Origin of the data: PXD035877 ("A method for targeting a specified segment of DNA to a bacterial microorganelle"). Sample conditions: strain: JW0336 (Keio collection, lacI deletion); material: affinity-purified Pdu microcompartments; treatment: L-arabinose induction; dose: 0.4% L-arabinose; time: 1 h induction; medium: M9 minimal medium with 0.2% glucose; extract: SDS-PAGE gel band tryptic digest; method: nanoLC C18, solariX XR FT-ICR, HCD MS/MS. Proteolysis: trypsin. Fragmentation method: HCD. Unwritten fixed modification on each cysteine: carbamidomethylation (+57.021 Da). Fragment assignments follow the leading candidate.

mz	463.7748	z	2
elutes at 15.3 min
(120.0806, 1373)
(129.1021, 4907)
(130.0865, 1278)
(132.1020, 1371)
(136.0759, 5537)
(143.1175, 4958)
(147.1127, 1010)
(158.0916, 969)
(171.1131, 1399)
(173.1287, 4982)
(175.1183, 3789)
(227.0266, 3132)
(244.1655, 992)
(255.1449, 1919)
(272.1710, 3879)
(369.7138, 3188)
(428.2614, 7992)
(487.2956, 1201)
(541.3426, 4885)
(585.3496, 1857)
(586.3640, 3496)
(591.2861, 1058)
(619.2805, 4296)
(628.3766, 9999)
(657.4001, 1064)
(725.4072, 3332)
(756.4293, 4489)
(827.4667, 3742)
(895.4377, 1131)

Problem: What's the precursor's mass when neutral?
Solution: Neutral mass: 925.535 Da; formula: (m/z − 1.00728) × 2.

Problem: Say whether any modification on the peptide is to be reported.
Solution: Negative.

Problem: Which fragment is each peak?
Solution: 143.1175 (a2), 158.0916 (y1-NH3), 171.1131 (b2), 175.1183 (y1), 255.1449 (y2-NH3), 272.1710 (y2), 369.7138 (y7-H2O++), 428.2614 (y4), 541.3426 (y5), 628.3766 (y6), 756.4293 (y7), 827.4667 (y8)

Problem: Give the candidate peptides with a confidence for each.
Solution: VAQSLGVPR 99%

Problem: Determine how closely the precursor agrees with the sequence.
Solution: Error +0.6 ppm vs. calculated m/z 463.7745.